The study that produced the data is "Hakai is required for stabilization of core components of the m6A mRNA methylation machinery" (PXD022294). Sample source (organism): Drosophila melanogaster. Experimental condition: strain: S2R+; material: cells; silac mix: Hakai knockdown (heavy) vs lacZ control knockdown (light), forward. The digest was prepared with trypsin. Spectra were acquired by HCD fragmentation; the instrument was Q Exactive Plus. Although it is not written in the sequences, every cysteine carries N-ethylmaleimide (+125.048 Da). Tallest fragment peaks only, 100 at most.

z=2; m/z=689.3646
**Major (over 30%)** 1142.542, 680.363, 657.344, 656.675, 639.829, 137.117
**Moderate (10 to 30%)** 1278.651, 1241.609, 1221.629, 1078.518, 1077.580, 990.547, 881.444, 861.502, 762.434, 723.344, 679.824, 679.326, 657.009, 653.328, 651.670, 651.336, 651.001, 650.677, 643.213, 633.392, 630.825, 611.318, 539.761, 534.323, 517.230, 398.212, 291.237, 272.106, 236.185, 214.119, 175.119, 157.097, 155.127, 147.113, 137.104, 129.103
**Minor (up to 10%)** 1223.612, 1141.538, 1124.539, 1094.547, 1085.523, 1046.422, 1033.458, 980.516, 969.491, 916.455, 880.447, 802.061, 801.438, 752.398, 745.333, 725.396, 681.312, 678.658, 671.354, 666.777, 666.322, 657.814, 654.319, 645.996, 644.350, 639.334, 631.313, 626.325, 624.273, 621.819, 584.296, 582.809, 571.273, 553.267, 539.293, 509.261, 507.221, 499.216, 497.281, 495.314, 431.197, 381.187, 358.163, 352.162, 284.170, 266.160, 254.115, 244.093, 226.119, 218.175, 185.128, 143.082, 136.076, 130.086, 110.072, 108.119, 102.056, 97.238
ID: VGGSSEVEVNEK[Label:13C(6)15N(2)]K[Label:13C(6)15N(2)]
Probability: 0.99
PTMs: a heavy SILAC label on K12 and a heavy SILAC label on K13
Chemical formula: C44[13C]12H96N12[15N]4O23
Precursor mass error: +2.0 ppm
Protein match: Heat shock protein 60A (Hsp60A, O02649)
Organism: Drosophila melanogaster
Precursor neutral mass: 1376.715 Da
Residues whose order the peaks leave open: N10-E11
Explained peaks:
* 102.056 = imm(E)
* 129.103 = a2
* 137.117 = y1-H2O
* 155.127 = y1
* 157.097 = b2
* 214.119 = b3
* 291.237 = y2
* 358.163 = int EVE
* 499.216 = b6-H2O
* 517.230 = b6
* 534.323 = y4
* 539.293 = y9 2+
* 582.809 = y10 2+
* 611.318 = y11 2+
* 630.825 = y12-H2O 2+
* 631.313 = y12-NH3 2+
* 633.392 = y5
* 639.829 = y12 2+
* 680.363 = precursor-H2O 2+
* 745.333 = b8
* 762.434 = y6
* 861.502 = y7
* 990.547 = y8
* 1077.580 = y9
* 1221.629 = y11
* 1223.612 = b12
* 1278.651 = y12